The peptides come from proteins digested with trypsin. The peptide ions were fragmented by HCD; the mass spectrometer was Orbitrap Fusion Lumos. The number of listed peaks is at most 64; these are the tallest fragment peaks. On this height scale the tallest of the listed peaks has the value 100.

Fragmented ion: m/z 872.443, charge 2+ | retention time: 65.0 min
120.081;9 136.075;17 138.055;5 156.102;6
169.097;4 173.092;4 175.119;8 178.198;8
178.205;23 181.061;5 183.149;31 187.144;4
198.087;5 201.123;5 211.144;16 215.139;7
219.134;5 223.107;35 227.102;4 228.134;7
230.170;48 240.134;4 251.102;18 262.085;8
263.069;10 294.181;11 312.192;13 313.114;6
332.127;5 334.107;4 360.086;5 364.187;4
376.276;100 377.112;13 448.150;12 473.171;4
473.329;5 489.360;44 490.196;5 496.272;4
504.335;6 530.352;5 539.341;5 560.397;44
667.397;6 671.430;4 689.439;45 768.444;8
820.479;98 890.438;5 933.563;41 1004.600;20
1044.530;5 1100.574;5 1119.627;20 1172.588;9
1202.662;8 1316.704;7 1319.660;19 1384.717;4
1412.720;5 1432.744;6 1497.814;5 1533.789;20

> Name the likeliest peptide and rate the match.
SYLNM[+15.9949]DAIMEAIK[+229.1629], high

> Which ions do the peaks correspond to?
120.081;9[unknown] 136.075;17[Y immonium] 138.055;5[unknown] 156.102;6[unknown]
169.097;4[unknown] 173.092;4[unknown] 175.119;8[unknown] 178.198;8[unknown]
178.205;23[unknown] 181.061;5[unknown] 183.149;31[unknown] 187.144;4[unknown]
198.087;5[unknown] 201.123;5[unknown] 211.144;16[unknown] 215.139;7[unknown]
219.134;5[unknown] 223.107;35[a2] 227.102;4[unknown] 228.134;7[LN internal]
230.170;48[intact tag] 240.134;4[unknown] 251.102;18[b2] 262.085;8[NM[+15.9949] internal]
263.069;10[M[+15.9949]D internal] 294.181;11[unknown] 312.192;13[unknown] 313.114;6[unknown]
332.127;5[MEA internal] 334.107;4[M[+15.9949]DA internal] 360.086;5[unknown] 364.187;4[b3]
376.276;100[y1] 377.112;13[NM[+15.9949]D internal] 448.150;12[NM[+15.9949]DA internal] 473.171;4[unknown]
473.329;5[unknown] 489.360;44[y2] 490.196;5[LNM[+15.9949]D internal] 496.272;4[unknown]
504.335;6[unknown] 530.352;5[unknown] 539.341;5[unknown] 560.397;44[y3]
667.397;6[unknown] 671.430;4[y4-H2O] 689.439;45[y4] 768.444;8[unknown]
820.479;98[y5] 890.438;5[unknown] 933.563;41[y6] 1004.600;20[y7]
1044.530;5[unknown] 1100.574;5[unknown] 1119.627;20[y8] 1172.588;9[unknown]
1202.662;8[y9-CH4SO] 1316.704;7[y10-CH4SO] 1319.660;19[unknown] 1384.717;4[unknown]
1412.720;5[unknown] 1432.744;6[unknown] 1497.814;5[unknown] 1533.789;20[unknown]

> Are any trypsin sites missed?
No site was missed.